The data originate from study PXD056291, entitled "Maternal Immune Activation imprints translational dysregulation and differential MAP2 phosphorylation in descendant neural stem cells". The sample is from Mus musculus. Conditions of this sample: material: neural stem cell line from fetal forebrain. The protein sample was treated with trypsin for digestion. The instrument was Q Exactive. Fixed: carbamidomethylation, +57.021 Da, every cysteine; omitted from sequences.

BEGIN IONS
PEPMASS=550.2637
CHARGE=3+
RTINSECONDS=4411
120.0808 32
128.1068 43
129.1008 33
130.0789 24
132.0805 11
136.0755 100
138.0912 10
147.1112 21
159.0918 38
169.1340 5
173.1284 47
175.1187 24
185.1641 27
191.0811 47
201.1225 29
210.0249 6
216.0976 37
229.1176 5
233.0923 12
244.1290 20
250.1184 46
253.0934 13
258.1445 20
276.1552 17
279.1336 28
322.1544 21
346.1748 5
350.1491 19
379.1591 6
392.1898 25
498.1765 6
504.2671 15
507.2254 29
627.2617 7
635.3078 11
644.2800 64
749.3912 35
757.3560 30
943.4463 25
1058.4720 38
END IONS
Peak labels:
* 147.1112 = y1 +K
* 392.1898 = y3 +NM
* 507.2254 = y4 +D
* 644.2800 = y5 +H
* 757.3560 = y6 +I
* 943.4463 = y7 +W
* 1058.4720 = y8 +D
* 201.1225 = b2 +VT
* 129.1008 = y1-H2O
* 627.2617 = y5-NH3
* 173.1284 = a2
* 216.0976 = internal-TN
* 229.1176 = internal-LD
* 253.0934 = internal-HD
* 379.1591 = internal-TNY
* 498.1765 = internal-HDNM
* 136.0755 = immonium Y
* 159.0918 = immonium W
Best hit: VTNYLDWIHDNMK - firm
Modified residues: none
Molecular formula: C74H109N19O22S
Calculated mass: 1647.7715 Da
Precursor mass error: -1.4 ppm
Matched intensity: 53%
Bonds covered: 8 of 12
Measured neutral mass: 1647.769 Da